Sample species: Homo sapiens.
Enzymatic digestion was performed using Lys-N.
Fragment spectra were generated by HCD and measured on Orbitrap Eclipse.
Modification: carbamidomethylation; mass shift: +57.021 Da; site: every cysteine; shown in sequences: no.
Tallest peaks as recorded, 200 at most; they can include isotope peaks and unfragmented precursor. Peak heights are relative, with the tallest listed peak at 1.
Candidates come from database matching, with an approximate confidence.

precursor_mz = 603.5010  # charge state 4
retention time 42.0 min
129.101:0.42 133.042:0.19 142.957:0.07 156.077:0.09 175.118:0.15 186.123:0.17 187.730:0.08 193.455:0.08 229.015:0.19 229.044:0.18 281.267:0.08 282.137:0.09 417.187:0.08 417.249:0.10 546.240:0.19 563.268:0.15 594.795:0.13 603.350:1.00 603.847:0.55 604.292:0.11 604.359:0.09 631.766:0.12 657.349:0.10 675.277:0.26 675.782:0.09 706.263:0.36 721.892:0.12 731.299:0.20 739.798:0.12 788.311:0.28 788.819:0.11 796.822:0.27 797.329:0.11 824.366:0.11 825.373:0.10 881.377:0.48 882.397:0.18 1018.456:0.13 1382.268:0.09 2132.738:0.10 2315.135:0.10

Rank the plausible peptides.
#1 KAGCECLNESDEHGFDNCLR, almost certain, 99%

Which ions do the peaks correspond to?
133.042: immonium C(cam) | 175.118: y1 | 417.187: b4 | 546.240: b5 | 631.766: y10++ | 675.277: y11++ | 675.782: y11++ M+1 | 706.263: b6 | 731.299: y12-NH3++ | 739.798: y12++ | 788.311: y13-NH3++ | 788.819: y13-NH3++ M+1 | 796.822: y13++ | 797.329: y13++ M+1 | 824.366: y6 | 825.373: y6 M+1 | 881.377: y7 | 1018.456: y8

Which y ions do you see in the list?
y1, y6, y7, y8, y10, y11, y12 and y13.

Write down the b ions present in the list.
b4, b5 and b6.

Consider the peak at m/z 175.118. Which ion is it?
The ion observed at m/z 175.118 is y1. It represents the last residue (R), charge 1+.